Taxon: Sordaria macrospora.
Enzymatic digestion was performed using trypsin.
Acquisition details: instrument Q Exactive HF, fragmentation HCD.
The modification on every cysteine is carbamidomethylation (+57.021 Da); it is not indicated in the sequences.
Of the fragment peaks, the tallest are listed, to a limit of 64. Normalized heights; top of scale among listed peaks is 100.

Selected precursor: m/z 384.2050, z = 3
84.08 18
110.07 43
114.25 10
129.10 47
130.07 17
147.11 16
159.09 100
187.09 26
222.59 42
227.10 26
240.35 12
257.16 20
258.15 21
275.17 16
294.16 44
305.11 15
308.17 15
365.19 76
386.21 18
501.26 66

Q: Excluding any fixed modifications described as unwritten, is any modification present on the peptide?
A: No, none to report.

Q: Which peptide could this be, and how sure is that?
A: GVHAVWPEQK
Confidence: 99%

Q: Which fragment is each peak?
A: imm(K-NH3) 84.08, imm(H) 110.07, a2 129.10, y1 147.11, imm(W) 159.09, PE internal 227.10, y2-H2O 257.16, y2-NH3 258.15, y2 275.17, b3 294.16, VHA internal 308.17, b4 365.19, y3-H2O 386.21, y4 501.26

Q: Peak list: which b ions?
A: b3 and b4.

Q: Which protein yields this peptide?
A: Isocitrate lyase (SMACR_04370, A0A8S8ZJP5), residues 421 to 430.

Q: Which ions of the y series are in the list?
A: y1, y2 and y4.

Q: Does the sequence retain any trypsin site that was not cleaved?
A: Zero missed sites.